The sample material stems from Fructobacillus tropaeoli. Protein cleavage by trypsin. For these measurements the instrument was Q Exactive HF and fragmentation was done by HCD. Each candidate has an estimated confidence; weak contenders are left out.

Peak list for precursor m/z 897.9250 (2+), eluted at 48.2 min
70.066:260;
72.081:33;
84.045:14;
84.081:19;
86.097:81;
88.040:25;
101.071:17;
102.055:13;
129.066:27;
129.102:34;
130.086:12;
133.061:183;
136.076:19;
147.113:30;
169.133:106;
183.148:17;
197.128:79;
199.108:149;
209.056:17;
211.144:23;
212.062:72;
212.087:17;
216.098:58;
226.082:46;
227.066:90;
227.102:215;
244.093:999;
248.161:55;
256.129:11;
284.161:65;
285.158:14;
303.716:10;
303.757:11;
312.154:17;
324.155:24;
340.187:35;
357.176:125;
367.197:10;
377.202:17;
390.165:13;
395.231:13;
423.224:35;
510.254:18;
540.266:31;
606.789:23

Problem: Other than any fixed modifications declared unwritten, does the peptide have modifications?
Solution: No, none to report.

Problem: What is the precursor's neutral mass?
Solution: It is 1793.835 Da, since (m/z − 1.00728) × 2 gives that value.

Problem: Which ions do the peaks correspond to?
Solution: 70.066 imm P, 72.081 imm V, 84.045 imm E-H2O, 84.081 imm K-NH3, 86.097 imm L/I, 88.040 a1, 101.071 imm Q, 102.055 imm E, 129.102 y1-H2O, 130.086 y1-NH3, 136.076 imm Y, 147.113 y1, 169.133 int(PV-CO), 183.148 int(LP-CO), 197.128 int(PV), 199.108 int(PE-CO), 211.144 int(LP), 216.098 a2, 226.082 b2-H2O, 227.066 b2-NH3, 227.102 int(PE), 244.093 b2, 248.161 y2, 284.161 int(PVS), 324.155 int(PEP), 340.187 int(LPE), 357.176 b3, 377.202 y3, 390.165 int(PYE), 423.224 int(PEPV), 510.254 int(PEPVS), 540.266 y4, 606.789 y10(2+)

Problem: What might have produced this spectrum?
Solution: DQLPEPVSPYEYETK (confidence 99%)

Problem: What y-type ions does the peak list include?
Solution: y1, y2, y3, y4 and y10.

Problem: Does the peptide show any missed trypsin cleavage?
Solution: None present.

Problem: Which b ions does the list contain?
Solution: b2 and b3.

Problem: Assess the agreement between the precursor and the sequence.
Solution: -0.3 ppm, based on a calculated m/z of 897.9253.